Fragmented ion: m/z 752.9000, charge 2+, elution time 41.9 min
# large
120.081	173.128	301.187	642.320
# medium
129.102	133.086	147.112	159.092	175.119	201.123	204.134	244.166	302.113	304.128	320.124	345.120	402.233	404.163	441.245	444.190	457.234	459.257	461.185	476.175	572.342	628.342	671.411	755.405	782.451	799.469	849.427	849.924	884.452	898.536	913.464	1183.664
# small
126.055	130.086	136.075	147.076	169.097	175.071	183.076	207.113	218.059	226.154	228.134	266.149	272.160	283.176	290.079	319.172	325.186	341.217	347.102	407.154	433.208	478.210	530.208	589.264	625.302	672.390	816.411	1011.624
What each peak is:
147.112 → y1 +K
204.134 → y2 +G
301.187 → y3 +P
402.233 → y4 +T
459.257 → y5 +G
572.342 → y6 +L
671.411 → y7 +V
799.469 → y8 +Q
898.536 → y9 +V
1011.624 → y10 +L
1183.664 → y12 +GD
175.071 → b2 +SS
129.102 → y1-H2O
130.086 → y1-NH3
283.176 → y3-H2O
441.245 → y5-H2O
782.451 → y8-NH3
304.128 → b3-H2O
476.175 → b5-H2O
589.264 → b6-H2O
147.076 → a2
228.134 → int(VQ)
272.160 → int(LGT)
320.124 → int(FGD)
341.217 → int(LVQ)
407.154 → int(SFGD)
433.208 → int(FGDL)
120.081 → immonium F
Assignment: SSFGDLVQVLGTPGK, 90%
Chemical formula: C67H109N17O22
Calculated monoisotopic mass: 1503.7933 Da
Precursor mass error: -5.2 ppm
Backbone bonds with an ion: 12 of 14
Source protein: NHL repeat-containing protein 3 (NHLRC3, Q5JS37)
Residues: 139-153
Organism: Homo sapiens
Residues the ladder does not order: G4-D5

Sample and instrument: The sample was sourced from Homo sapiens. Recorded for this sample: material: urine; clinical group: healthy; extract: protein fraction (ultrafiltration retentate, digested); fraction: fraction 3-5; method: LC-MS/MS, Q Exactive. Spectra were acquired by HCD fragmentation.